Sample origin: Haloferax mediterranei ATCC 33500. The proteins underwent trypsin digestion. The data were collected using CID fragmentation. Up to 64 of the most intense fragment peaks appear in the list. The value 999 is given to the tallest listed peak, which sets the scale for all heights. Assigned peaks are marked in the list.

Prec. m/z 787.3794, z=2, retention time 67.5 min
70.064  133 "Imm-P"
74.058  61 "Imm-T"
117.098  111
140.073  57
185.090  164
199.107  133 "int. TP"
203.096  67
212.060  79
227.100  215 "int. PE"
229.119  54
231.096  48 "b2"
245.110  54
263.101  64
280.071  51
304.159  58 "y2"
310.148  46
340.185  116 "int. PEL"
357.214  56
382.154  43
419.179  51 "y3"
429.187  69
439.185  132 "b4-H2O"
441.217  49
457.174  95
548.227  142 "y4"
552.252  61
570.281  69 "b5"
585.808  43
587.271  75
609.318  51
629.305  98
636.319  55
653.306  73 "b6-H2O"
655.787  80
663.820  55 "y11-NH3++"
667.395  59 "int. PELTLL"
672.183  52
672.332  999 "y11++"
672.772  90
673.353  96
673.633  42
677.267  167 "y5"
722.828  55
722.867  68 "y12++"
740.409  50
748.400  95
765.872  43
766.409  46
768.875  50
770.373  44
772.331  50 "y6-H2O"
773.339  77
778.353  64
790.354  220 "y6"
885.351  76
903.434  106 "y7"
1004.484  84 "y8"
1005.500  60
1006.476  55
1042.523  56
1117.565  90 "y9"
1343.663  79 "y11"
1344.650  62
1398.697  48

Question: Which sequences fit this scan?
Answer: ETPELTLLEEDER
Confidence in the match: confident

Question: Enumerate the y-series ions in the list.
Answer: y2, y3, y4, y5, y6, y7, y8, y9, y11 and y12.

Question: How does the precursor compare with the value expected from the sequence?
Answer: A theoretical m/z of 787.3832 puts the error at -4.9 ppm.

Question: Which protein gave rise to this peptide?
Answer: Glycosyl transferase (HFX_1581, I3R4X7), residues 103 to 115.

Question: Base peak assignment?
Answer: mz=672.332; ion=y11++; description=the last 11 residues (PELTLLEEDER), charge 2+